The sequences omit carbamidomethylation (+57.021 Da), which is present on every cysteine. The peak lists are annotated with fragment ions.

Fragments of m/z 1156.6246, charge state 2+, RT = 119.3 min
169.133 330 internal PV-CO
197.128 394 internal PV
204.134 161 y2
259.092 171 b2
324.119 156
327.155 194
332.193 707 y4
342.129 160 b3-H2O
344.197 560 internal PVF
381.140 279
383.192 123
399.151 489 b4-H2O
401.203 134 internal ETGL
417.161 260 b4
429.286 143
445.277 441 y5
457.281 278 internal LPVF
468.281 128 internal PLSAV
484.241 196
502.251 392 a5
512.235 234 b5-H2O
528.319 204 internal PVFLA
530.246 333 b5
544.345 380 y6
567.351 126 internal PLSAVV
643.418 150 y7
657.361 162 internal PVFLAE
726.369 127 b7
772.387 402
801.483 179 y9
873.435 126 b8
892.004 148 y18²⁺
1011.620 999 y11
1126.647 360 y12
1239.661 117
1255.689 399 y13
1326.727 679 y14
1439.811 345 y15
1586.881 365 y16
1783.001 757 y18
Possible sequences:
1. EETGLPVFLAEDPLSAVVIGAGK	very strong, 99%
Mods: none
Molecular formula: C105H170N24O34
Backbone bonds with an ion: 15 of 22
From protein: Cell shape-determining protein MreB (mreB, A0A7Y4M679)
Protein positions: 307-329
Species: Myxococcus xanthus
Measured neutral mass: 2311.235 Da
Order not shown by the fragments: T3-G4, P6-V7, P13-L14, S15-A16, G20-A21, G22-K23

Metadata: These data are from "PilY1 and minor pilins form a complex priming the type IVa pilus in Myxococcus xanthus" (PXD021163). The sample analysed here came from Myxococcus xanthus DK 1622. Recorded for this sample: strain: DK1622 derivative. Proteolysis was carried out with trypsin. Analysis was carried out on Q Exactive.